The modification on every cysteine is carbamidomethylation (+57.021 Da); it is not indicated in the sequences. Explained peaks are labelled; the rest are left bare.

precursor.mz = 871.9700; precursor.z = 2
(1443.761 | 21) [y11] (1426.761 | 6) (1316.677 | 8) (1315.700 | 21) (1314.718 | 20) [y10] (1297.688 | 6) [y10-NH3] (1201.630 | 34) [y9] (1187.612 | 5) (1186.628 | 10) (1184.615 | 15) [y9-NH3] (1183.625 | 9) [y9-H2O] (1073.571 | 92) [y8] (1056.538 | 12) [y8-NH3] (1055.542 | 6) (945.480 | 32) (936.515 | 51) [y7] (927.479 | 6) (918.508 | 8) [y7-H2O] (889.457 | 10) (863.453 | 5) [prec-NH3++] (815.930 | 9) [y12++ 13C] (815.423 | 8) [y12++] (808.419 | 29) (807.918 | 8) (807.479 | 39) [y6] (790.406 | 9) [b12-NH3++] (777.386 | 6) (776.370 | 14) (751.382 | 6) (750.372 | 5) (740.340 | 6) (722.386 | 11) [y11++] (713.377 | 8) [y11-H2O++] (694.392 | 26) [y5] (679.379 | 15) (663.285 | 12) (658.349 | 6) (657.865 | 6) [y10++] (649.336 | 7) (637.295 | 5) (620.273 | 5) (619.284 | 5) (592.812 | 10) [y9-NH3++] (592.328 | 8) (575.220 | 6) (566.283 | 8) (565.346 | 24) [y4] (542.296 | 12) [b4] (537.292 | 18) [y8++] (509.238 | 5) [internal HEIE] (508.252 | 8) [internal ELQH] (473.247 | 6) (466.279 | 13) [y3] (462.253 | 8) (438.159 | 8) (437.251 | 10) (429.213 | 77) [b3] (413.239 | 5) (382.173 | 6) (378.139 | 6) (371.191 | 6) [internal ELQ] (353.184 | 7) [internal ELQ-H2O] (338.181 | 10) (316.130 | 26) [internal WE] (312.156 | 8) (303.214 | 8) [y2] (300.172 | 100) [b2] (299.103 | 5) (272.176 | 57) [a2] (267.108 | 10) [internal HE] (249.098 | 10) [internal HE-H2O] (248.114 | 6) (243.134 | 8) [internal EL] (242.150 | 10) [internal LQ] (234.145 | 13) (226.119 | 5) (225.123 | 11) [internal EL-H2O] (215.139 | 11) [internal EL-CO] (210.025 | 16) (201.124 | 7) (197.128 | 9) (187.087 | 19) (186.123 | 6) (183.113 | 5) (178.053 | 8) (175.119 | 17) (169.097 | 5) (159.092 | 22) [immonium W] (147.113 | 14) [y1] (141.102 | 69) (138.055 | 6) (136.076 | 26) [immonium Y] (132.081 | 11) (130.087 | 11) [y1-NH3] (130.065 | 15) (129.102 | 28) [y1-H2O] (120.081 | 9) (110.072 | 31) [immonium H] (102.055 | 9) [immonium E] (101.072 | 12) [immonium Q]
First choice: LWELQHEIEVYRK
Probability correct: 0.90
Elemental formula: C81H123N21O22
Calculated mass: 1741.9152 Da
Organism: Homo sapiens
Order not fixed by the main ion series: none

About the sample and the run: Organism of origin: Homo sapiens. Experimental condition: material: ejaculated spermatozoa. The protease used was trypsin. Fragmentation by HCD.